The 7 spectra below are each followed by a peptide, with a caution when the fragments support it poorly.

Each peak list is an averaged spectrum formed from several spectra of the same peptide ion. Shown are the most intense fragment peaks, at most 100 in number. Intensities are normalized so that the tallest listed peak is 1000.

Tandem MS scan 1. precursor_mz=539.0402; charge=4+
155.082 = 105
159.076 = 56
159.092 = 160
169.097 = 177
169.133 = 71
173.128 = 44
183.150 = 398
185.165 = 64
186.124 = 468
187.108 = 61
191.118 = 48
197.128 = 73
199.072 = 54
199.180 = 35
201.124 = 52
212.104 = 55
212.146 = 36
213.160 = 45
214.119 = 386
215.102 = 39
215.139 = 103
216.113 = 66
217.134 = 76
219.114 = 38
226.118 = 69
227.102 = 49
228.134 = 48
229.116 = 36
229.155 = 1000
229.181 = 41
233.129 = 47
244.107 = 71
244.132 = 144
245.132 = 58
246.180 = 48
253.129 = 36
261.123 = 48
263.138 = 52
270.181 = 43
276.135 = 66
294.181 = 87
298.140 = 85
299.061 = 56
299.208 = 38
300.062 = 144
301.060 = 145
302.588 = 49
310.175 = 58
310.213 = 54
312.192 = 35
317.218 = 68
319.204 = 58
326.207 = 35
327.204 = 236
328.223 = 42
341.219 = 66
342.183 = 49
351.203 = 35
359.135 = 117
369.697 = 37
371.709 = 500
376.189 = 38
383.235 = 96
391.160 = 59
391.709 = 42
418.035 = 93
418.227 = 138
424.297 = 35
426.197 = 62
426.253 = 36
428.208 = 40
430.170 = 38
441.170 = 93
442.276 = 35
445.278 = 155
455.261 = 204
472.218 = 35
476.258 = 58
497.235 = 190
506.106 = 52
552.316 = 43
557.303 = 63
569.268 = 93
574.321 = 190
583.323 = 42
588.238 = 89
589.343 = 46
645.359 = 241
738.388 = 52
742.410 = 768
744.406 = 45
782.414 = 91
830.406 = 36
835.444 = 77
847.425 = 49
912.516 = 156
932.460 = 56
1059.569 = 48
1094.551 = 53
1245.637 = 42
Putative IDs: {"NVLQPIGWDAFGLPAEGAAVK": "high"}
Intensity explained: 60%
Source protein: Leucine--tRNA ligase (leuS, P07813)
Residues: 72-92
Annotated peaks:
159.09 → imm(W)
169.10 → int. PA
185.17 → int. VL-CO
186.12 → a2
191.12 → int. AF-CO
213.16 → int. VL
214.12 → b2
216.11 → int. GW-CO
219.11 → int. AF
226.12 → int. QP
229.16 → y2-NH3
244.11 → int. GW
246.18 → y2
276.14 → int. AFG
298.14 → int. PAE
299.21 → a3
310.18 → b3-NH3
317.22 → y3
327.20 → b3
341.22 → int. VLQ
359.14 → int. GWD
371.71 → y8 2+
391.16 → int. DAFG
426.20 → int. PAEGA
430.17 → int. GWDA
445.28 → y5
455.26 → b4
472.22 → int. IGWD
497.24 → int. PAEGAA
552.32 → b5
569.27 → int. PIGWD
574.32 → y6
645.36 → y7
742.41 → y8
912.52 → y10
1094.55 → b10
1245.64 → y13

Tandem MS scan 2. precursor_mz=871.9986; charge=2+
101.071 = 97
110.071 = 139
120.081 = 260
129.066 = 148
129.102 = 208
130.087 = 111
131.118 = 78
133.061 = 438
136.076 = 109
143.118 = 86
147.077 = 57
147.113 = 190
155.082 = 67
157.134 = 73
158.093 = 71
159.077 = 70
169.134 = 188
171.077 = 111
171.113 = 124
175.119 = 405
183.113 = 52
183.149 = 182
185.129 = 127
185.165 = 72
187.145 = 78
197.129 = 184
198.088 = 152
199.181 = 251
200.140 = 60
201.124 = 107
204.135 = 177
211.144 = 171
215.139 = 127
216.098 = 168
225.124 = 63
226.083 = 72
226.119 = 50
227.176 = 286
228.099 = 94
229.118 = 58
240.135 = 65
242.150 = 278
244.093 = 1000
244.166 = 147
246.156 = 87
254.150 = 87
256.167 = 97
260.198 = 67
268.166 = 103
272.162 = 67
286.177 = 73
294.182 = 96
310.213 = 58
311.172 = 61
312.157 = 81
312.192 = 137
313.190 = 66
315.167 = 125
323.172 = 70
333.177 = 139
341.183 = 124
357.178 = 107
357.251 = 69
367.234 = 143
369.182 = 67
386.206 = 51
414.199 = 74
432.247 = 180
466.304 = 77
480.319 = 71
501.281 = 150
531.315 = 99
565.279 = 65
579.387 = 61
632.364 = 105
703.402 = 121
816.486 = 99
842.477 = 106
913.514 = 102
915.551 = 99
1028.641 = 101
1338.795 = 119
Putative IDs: {"N[+0.9840]QLGSTIIVLATVVEGK": "high"}
Intensity explained: 34%
Source protein: Alanine--tRNA ligase (alaS, P00957)
Residues: 795-811
Annotated peaks:
101.07 → imm(Q)
129.10 → y1-H2O
130.09 → y1-NH3
147.11 → y1
204.14 → y2
216.10 → a2
226.08 → b2-H2O
244.09 → b2
254.15 → int. ATV-H2O
268.17 → int. LAT-H2O
272.16 → int. ATV
286.18 → int. LAT
315.17 → y3-H2O
333.18 → y3
357.18 → b3
386.21 → a4
414.20 → b4
432.25 → y4
531.32 → y5
632.36 → y6
703.40 → y7
816.49 → y8
915.55 → y9
1028.64 → y10

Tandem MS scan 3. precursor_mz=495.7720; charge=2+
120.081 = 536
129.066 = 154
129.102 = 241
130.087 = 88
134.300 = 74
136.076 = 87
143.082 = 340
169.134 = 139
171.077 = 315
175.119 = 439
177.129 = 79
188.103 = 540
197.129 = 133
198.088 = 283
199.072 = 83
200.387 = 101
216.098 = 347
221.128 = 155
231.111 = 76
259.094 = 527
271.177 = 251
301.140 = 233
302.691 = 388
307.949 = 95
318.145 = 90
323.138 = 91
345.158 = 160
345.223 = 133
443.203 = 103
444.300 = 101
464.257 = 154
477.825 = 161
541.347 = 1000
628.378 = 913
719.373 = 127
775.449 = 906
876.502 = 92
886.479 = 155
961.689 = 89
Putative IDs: {"NTFSPVAVR": "high"}
Intensity explained: 60%
Annotated peaks:
120.08 → imm(F)
169.13 → int. PV-CO
175.12 → y1
188.10 → a2
197.13 → int. PV
198.09 → b2-H2O
199.07 → b2-NH3
216.10 → b2
271.18 → y5 2+
345.16 → b3-H2O
345.22 → y3
541.35 → y5
628.38 → y6
775.45 → y7
876.50 → y8

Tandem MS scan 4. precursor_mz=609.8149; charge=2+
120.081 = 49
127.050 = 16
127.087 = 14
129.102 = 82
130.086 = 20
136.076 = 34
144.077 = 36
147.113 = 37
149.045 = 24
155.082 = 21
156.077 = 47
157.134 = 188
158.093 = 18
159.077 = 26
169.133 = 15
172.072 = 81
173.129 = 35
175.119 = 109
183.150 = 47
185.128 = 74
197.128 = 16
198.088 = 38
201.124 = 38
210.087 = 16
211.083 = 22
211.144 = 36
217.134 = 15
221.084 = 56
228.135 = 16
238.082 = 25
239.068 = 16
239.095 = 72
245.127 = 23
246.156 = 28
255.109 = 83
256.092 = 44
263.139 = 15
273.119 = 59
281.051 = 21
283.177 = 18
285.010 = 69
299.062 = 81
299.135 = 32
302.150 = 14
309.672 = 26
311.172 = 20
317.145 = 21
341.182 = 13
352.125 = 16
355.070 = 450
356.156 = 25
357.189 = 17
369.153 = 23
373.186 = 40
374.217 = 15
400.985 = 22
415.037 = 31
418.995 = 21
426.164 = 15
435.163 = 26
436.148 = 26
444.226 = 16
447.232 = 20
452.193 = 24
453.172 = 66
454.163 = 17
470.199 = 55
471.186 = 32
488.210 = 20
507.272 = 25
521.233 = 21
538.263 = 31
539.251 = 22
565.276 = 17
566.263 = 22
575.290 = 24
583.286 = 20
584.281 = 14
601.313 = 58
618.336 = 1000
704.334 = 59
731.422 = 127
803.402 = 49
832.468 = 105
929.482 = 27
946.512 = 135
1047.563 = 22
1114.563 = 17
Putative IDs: {"NGTNTIPFQAR": "high"}
Intensity explained: 51%
Source protein: Type-1 fimbrial protein, A chain (fimA, P04128)
Residues: 149-159
Annotated peaks:
120.08 → imm(F)
144.08 → a2
158.09 → y1-NH3
159.08 → int. GT
172.07 → b2
175.12 → y1
183.15 → int. IP-CO
211.14 → int. IP
245.13 → a3
246.16 → y2
255.11 → b3-H2O
256.09 → b3-NH3
273.12 → b3
299.14 → int. TNT-H2O
309.67 → y5 2+
317.15 → int. TNT
357.19 → y3-NH3
369.15 → b4-H2O
373.19 → int. PFQ
374.22 → y3
444.23 → int. PFQA
470.20 → b5-H2O
471.19 → b5-NH3
488.21 → b5
583.29 → b6-H2O
584.28 → b6-H2O M+1
618.34 → y5
731.42 → y6
832.47 → y7
929.48 → y8-NH3
946.51 → y8
1047.56 → y9

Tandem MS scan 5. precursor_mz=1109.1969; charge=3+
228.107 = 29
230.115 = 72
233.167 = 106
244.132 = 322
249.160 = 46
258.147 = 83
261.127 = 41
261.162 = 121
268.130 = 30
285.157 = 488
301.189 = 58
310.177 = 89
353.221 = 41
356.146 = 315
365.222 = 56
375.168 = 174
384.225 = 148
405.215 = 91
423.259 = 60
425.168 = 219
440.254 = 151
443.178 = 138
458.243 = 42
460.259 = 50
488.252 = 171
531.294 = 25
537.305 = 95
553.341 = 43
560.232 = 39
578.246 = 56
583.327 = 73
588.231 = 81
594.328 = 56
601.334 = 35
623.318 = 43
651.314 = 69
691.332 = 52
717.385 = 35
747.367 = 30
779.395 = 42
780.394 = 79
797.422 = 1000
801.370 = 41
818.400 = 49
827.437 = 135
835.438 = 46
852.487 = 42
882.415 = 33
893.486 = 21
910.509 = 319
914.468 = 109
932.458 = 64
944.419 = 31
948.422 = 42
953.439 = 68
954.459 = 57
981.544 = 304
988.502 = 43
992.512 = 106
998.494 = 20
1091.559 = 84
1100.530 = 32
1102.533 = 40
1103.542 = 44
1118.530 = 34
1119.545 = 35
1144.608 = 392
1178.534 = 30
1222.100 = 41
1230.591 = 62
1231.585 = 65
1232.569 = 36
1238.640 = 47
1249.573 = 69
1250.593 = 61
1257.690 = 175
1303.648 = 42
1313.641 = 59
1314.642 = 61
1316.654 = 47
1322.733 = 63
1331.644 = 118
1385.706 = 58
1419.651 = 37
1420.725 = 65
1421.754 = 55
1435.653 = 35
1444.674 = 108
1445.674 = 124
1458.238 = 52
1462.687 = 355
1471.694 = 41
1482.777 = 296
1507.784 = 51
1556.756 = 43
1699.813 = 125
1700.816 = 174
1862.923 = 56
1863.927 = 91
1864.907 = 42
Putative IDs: {"NVAVFDTAFHQ[+0.9840]TMPEESYLYALPYNLYK": "high"}
Intensity explained: 55%
Source protein: Acetate kinase (ackA, P0A6A3)
Residues: 145-172
Annotated peaks:
261.13 → int. PY
268.13 → b3-NH3
285.16 → b3
310.18 → y2
356.15 → int. PEE
375.17 → int. PYN
384.23 → b4
423.26 → y3
443.18 → int. PEES
488.25 → int. LPYN
531.29 → b5
537.31 → y4
651.31 → int. PYNLY
747.37 → b7
780.39 → y6-NH3
797.42 → y6
801.37 → b8-NH3
818.40 → b8
893.49 → y7-NH3
910.51 → y7
944.42 → b17-H2O 2+
953.44 → b17 2+
981.54 → y8
1102.53 → b10
1103.54 → parent-NH3 3+
1144.61 → y9
1231.59 → b11
1232.57 → b11 M+1
1257.69 → y10
1331.64 → y22-H2O 2+
1445.67 → b13-H2O
1462.69 → y24-H2O 2+
1471.69 → y24 2+
1507.78 → y12
1556.76 → y26 2+
1862.92 → y15
1863.93 → y15 M+1
1864.91 → y15 M+2

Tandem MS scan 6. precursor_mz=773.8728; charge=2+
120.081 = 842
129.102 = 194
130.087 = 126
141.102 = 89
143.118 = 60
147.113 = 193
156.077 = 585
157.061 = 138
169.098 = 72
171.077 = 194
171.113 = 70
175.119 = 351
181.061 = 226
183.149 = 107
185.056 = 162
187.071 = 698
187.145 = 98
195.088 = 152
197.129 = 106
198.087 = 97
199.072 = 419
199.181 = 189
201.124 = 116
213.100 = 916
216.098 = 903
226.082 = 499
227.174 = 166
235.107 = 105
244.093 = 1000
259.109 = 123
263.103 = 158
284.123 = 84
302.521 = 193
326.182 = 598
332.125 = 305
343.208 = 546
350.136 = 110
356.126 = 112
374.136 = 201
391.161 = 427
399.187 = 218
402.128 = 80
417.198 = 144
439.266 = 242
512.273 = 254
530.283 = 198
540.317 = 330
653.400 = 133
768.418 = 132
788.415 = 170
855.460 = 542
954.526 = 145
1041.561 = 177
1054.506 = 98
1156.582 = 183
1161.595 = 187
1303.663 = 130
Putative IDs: {"NEFDSVSDITLIGH": "high"}
Intensity explained: 64%
Annotated peaks:
120.08 → imm(F)
143.12 → int. IG-CO
156.08 → y1
171.11 → int. IG
195.09 → y2-H2O
199.18 → int. LI-CO
213.10 → y2
216.10 → a2
226.08 → b2-H2O
227.17 → int. LI
235.11 → int. FD-CO
244.09 → b2
263.10 → int. FD
326.18 → y3
332.13 → int. FDS-H2O
350.14 → int. FDS
374.14 → b3-NH3
391.16 → b3
417.20 → int. SDIT
439.27 → y4
512.27 → y10-H2O 2+
540.32 → y5
653.40 → y6
768.42 → y7
855.46 → y8
954.53 → y9
1041.56 → y10
1156.58 → y11
1303.66 → y12

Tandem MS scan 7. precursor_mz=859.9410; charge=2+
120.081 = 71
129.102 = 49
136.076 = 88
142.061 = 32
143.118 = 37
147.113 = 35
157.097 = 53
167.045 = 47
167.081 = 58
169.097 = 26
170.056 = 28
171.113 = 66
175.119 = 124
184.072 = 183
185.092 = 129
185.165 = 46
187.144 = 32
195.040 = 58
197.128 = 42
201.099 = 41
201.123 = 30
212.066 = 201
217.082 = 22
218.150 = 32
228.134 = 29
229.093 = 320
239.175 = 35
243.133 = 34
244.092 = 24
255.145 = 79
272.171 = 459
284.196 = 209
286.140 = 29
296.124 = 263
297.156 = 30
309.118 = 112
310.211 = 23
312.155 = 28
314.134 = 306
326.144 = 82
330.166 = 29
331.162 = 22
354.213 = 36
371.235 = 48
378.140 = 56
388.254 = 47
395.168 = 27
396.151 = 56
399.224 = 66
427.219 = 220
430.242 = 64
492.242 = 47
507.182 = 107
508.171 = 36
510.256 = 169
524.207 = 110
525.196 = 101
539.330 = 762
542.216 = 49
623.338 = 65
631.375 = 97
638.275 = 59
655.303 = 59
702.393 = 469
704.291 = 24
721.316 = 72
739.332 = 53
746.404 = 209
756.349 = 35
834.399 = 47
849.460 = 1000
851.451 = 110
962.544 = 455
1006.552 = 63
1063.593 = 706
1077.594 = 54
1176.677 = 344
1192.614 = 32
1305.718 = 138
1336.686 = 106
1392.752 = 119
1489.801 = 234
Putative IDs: {"NN[+0.9840]PSELTIFYPAVPR": "low", "N[+0.9840]NPSELTIFYPAVPR": "low"}
These differ only in where the modification sits.
Source protein: Putative glycosyltransferase WbbK (wbbK, P37751)
Residues: 194-208
Annotated peaks, taking the likeliest candidate:
120.08 → imm(F)
136.08 → imm(Y)
143.12 → int. AV-CO
157.10 → int. PS-CO
167.08 → int. PS-H2O
169.10 → int. PA
171.11 → int. AV
175.12 → y1
185.09 → int. PS
197.13 → int. VP
212.07 → b2-H2O
217.08 → int. SE
243.13 → int. EL
255.15 → y2-NH3
272.17 → y2
296.12 → int. PSE-H2O
309.12 → b3-H2O
312.16 → int. SEL-H2O
314.13 → int. PSE
330.17 → int. SEL
354.21 → y3-NH3
396.15 → b4-H2O
427.22 → int. PSEL
525.20 → b5-H2O
539.33 → y5
638.28 → b6-H2O
702.39 → y6
739.33 → b7-H2O
849.46 → y7
962.54 → y8
1063.59 → y9
1176.68 → y10
1305.72 → y11
1392.75 → y12
1489.80 → y13

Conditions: The sample was sourced from Escherichia coli. Precursor fragmentation: HCD.